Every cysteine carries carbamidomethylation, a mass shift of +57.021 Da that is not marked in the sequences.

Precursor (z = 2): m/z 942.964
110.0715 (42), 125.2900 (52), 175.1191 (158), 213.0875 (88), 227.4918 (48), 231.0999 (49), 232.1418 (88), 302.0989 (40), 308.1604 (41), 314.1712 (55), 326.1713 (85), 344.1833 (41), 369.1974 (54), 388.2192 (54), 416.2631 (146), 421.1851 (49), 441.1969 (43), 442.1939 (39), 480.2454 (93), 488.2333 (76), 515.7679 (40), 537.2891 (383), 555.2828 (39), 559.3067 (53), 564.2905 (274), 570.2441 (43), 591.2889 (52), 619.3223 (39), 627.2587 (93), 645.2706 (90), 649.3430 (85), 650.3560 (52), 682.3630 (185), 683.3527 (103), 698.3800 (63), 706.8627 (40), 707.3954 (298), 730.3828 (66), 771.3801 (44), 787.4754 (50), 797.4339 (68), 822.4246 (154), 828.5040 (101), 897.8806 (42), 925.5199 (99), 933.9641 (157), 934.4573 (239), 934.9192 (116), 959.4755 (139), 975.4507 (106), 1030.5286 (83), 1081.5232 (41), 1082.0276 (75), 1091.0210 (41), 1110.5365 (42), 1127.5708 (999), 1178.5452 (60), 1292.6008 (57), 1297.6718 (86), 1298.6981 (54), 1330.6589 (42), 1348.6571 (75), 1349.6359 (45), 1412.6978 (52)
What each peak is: 110.0715 = Imm-H | 175.1191 = y1 | 213.0875 = b2-H2O | 231.0999 = b2 | 232.1418 = y2 | 302.0989 = int EDG | 326.1713 = b3-H2O | 344.1833 = b3 | 369.1974 = y3 | 421.1851 = int PAHD | 480.2454 = y9++ | 515.7679 = y10++ | 537.2891 = y5 | 555.2828 = y11-H2O++ | 564.2905 = y11++ | 570.2441 = b5-H2O | 591.2889 = int PAHDGL | 627.2587 = b6-H2O | 645.2706 = b6 | 649.3430 = y13++ | 706.8627 = y14++ | 707.3954 = y7 | 771.3801 = y15++ | 822.4246 = y8 | 933.9641 = p-H2O++ | 934.4573 = p-NH3++ | 959.4755 = y9 | 1030.5286 = y10 | 1110.5365 = y11-NH3 | 1127.5708 = y11 | 1178.5452 = b11 | 1297.6718 = y13 | 1348.6571 = b13 | 1412.6978 = y14
Peptide: ETLEDGLPAHDGLPAHGR - 99%
Mods: none
Formula: C80H125N25O28
Calculated monoisotopic mass: 1883.9126 Da
Bond coverage: 14 of 17
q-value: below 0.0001
Organism: Bos taurus
Stretches of unproven order: E1-T2, G12-L13, P14-A15

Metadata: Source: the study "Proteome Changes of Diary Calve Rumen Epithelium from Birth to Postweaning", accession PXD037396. Sample: Bos taurus. The peptides come from proteins digested with trypsin. Instrument used: Q Exactive HF. Fragmentation used: HCD.